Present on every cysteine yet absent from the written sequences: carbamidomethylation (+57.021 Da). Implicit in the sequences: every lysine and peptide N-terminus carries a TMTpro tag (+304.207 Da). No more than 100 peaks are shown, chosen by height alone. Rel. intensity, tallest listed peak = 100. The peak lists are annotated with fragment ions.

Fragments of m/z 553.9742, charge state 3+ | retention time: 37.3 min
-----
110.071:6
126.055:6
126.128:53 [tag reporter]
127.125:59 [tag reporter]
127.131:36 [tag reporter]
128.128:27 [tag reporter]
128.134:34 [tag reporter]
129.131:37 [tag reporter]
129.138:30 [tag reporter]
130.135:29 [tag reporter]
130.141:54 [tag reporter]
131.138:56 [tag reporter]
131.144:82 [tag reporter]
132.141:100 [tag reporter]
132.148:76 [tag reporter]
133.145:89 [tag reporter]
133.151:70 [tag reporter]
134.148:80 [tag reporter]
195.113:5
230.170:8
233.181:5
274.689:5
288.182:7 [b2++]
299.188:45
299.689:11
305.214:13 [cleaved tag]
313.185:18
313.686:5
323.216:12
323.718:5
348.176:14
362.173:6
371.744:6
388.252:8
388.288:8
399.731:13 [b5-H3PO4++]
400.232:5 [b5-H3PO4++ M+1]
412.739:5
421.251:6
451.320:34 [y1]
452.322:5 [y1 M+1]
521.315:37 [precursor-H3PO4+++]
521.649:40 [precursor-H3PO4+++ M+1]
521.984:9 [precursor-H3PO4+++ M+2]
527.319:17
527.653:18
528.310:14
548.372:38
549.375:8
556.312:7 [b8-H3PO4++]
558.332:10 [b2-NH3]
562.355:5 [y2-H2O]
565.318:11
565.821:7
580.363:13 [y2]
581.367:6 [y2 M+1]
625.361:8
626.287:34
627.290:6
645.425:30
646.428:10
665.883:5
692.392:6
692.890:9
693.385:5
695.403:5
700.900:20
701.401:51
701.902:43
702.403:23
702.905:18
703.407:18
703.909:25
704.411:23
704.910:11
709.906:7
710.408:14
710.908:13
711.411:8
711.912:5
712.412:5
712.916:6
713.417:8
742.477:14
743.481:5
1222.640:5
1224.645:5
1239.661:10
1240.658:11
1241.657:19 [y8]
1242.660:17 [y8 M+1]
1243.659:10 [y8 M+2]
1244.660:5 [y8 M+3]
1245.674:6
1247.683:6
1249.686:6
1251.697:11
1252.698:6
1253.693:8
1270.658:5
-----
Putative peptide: NRPGS(ph)ALEK
Est. probability: 99%
Could also be: none close
Modifications: phosphorylation on S5 | Elemental formula: C56[13C]14H121N16[15N]4O23P | Theoretical neutral mass: 1658.9002 Da | Error: +0.3 ppm | Explained intensity: 59% | Bonds covered: 4 of 8 | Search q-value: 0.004 | Protein match: Cytochrome b-c1 complex subunit 1, mitochondrial (UQCRC1, P31930) | Location: 103-111 | Protein's organism: Homo sapiens | Precursor neutral mass: 1658.901 Da | Stretches of unproven order: P3-L7

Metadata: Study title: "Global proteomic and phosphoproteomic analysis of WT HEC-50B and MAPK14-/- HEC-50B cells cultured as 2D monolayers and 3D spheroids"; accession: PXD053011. The sample was taken from Homo sapiens. Experimental condition: strain: HEC-50B; material: cells; time: 12 days culture; extract: phosphopeptides (Fe-NTA enrichment); mixed conditions: wild type and MAPK14 knockout, 2D monolayer and 3D spheroid; fraction: 1. The protease here was trypsin. Which instrument and fragmentation? Orbitrap Exploris 480 and HCD.